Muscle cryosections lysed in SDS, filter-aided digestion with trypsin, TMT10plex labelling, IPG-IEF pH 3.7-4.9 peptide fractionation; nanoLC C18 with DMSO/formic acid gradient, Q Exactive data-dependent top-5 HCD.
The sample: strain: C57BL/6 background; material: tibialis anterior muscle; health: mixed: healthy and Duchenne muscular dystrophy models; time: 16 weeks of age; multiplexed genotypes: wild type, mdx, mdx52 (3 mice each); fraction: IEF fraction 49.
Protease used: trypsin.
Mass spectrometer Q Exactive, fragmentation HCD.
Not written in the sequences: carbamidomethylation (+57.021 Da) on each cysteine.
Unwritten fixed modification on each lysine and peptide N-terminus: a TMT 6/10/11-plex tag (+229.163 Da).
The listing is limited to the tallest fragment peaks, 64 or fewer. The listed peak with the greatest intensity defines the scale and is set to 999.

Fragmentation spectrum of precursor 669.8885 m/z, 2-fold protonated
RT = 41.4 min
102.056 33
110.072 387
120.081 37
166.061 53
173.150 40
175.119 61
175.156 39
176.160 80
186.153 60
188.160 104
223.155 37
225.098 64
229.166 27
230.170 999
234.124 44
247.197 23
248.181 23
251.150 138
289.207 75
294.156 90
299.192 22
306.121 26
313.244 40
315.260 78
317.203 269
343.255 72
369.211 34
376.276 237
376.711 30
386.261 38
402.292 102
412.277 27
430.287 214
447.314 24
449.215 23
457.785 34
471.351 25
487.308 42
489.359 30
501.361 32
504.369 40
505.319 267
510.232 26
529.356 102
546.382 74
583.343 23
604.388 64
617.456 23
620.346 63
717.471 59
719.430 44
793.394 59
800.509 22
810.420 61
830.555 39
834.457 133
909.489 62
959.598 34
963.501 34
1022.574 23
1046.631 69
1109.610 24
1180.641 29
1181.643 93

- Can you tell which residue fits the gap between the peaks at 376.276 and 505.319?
  The observed gap, 129.043, agrees with the residue mass of glutamate (E), 129.043.

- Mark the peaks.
  376.28  y1 +K
505.32  y2 +E
604.39  y3 +V
909.49  y6 +GTM(ox)
1022.57  y7 +I
317.20  b1 +S
430.29  b2 +I
487.31  b3 +G
834.46  b6 +TM(ox)V
963.50  b7 +E
412.28  b2-H2O
289.21  a1
402.29  a2
102.06  imm. E
230.17  cleaved tag

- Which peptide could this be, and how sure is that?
  SIGTM(ox)VEK
How sure: confident

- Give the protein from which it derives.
  Mitochondrial intermediate peptidase (Mipep, A6H611), residues 142 to 149.

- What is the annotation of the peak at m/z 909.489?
  The ion at m/z 909.489 is y6, corresponding to the last 6 residues (GTMVEK), charge 1+.

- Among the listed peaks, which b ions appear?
  b1, b2, b3, b6 and b7.

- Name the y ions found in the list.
  y1, y2, y3, y6 and y7.